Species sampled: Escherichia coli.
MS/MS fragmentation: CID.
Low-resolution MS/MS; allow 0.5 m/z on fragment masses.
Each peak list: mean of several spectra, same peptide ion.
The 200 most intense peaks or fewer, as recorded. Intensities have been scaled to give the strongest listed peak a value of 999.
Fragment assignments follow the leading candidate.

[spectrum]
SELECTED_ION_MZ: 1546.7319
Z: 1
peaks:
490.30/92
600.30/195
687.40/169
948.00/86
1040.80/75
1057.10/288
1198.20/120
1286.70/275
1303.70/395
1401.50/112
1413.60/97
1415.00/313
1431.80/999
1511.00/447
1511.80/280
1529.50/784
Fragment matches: 600.30 y_6, 687.40 y_7 +S, 1303.70 y_12, 1431.80 y_13 +K, 490.30 b_4, 1286.70 b_12
Call: DKMDAWLSGPNANK (prob. 0.90)
PTMs: none; Chemical formula: C66H103N19O22S; Monoisotopic mass: 1545.7246 Da; Matched intensity: 45%; Species: Escherichia coli